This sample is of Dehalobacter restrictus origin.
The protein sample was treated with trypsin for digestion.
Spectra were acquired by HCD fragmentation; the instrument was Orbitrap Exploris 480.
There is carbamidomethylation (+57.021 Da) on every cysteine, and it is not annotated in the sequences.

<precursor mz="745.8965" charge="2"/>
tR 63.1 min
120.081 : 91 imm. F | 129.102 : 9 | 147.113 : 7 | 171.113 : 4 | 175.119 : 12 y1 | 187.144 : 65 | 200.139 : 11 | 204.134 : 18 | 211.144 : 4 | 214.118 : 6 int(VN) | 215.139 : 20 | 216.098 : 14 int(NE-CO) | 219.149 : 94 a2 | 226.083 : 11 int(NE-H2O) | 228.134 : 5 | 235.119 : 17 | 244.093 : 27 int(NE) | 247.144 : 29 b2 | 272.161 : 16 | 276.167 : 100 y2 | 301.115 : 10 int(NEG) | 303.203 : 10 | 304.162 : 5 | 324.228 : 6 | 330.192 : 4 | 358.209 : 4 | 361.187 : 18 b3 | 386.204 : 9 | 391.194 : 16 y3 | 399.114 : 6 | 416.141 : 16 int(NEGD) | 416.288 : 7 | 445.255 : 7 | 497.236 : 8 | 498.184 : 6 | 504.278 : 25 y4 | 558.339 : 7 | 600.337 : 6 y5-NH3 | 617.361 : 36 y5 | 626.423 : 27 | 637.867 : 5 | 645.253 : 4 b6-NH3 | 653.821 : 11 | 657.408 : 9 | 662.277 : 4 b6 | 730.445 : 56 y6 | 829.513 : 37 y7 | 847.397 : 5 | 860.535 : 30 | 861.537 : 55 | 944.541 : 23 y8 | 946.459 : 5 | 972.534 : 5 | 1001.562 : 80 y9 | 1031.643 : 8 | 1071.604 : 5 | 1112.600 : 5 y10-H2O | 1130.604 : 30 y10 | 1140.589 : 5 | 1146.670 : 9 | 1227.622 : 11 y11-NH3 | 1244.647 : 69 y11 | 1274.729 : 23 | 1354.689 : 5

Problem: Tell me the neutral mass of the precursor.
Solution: M = (m/z − 1.00728) × 2 = 1489.778 Da.

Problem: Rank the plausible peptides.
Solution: FVNEGDVLIIDTR 99%